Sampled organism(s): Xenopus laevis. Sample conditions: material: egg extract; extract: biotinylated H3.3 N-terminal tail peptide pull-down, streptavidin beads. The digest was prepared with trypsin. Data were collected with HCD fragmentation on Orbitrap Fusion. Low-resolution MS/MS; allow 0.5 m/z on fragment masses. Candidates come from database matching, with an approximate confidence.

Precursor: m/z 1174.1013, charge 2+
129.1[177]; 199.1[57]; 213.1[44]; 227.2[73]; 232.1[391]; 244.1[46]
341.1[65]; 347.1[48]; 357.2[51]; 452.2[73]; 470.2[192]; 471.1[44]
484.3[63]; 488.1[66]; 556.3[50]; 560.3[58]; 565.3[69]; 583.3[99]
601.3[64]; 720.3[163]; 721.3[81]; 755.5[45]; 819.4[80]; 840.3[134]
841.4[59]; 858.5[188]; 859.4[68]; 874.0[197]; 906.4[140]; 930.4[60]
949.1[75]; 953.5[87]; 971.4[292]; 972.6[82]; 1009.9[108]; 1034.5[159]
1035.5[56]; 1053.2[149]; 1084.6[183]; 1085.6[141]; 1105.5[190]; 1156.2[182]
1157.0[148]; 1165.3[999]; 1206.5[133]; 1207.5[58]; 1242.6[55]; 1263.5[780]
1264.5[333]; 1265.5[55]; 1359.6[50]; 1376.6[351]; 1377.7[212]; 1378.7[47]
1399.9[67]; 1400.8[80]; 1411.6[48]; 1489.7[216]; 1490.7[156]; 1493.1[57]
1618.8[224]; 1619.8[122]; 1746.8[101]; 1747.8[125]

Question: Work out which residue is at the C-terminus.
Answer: Arginine, i.e. R.

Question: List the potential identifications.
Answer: ELSGTIKEILGTAQSVGCNVDGR
Assignment confidence: 99%

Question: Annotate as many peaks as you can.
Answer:
1165.3 parent-H2O++
1263.5 y13
232.1 y2
1376.6 y14
1264.5 y13 isotope
971.4 b9
1618.8 y16
1489.7 y15
1377.7 y14 isotope
874.0 y17++
470.2 b5-H2O
1105.5 y11
858.5 b8
1084.6 b10
720.3 y7
1034.5 y10
1490.7 y15 isotope
1053.2 y21++
1085.6 b10 isotope
906.4 y9
840.3 b8-H2O
1206.5 y12
1747.8 y17 isotope
1619.8 y16 isotope
1009.9 y20++
1746.8 y17
583.3 b6-H2O
953.5 b9-H2O
721.3 y7 isotope
819.4 y8
859.4 b8 isotope
488.1 b5
601.3 b6
930.4 y18++
560.3 y5
1207.5 y12 isotope
1035.5 y10 isotope
1242.6 b12
1359.6 y14-NH3
347.1 y3
471.1 b5-H2O isotope

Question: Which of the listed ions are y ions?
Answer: y2, y3, y5, y7, y8, y9, y10, y11, y12, y13, y14, y15, y16, y17, y18, y20 and y21.

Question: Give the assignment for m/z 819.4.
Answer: At m/z 819.4 the ion is y8, which denotes the last 8 residues (VGCNVDGR), charge 1+.

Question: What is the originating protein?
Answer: Large ribosomal subunit protein uL11 (XELAEV_18038198mg, A0A974H791), residues 123 to 145 (not unique: other genes encoding it, 2).

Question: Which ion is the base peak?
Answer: m/z 1165.3 is identified as parent-H2O++, representing the whole peptide after loss of water.